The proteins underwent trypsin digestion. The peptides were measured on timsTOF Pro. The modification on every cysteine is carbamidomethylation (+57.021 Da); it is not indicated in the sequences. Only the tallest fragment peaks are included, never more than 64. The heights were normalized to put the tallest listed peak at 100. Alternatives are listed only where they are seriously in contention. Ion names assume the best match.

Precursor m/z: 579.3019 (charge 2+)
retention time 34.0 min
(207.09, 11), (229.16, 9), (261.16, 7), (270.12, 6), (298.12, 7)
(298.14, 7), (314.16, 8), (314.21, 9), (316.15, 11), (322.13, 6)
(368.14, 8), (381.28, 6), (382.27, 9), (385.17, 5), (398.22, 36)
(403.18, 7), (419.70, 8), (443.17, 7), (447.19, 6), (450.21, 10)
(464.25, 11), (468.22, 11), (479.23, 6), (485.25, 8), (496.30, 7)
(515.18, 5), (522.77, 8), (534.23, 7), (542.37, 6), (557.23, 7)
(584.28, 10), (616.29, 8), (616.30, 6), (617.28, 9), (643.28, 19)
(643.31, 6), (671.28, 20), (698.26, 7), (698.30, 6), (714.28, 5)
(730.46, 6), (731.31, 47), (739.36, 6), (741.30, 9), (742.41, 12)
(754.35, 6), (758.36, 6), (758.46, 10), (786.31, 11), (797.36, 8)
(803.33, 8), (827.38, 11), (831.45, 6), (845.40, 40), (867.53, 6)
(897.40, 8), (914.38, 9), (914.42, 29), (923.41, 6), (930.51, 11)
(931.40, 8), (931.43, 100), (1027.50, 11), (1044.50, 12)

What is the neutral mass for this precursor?
It is 1156.589 Da, since (m/z − 1.00728) × 2 gives that value.

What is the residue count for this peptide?
10 amino acid residues.

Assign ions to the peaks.
261.16: y2
398.22: y3
485.25: y4
616.29: y5
731.31: y6
931.43: y8
1044.50: y9
522.77: y9^2
314.21: b3
468.22: y4-NH3
714.28: y6-NH3
827.38: y7-NH3
914.42: y8-NH3
1027.50: y9-NH3
316.15: int. SLD
447.19: int. SLDM

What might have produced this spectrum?
LLSLDMSHNK (99%)

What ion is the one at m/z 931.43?
The annotation at m/z 931.43 is y8, which stands for the last 8 residues (SLDMSHNK), charge 1+.

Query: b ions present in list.
b3.

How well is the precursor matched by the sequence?
Expected m/z 579.3028; deviation -1.6 ppm.

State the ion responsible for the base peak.
m/z 931.43 corresponds to y8, i.e. the last 8 residues (SLDMSHNK), charge 1+.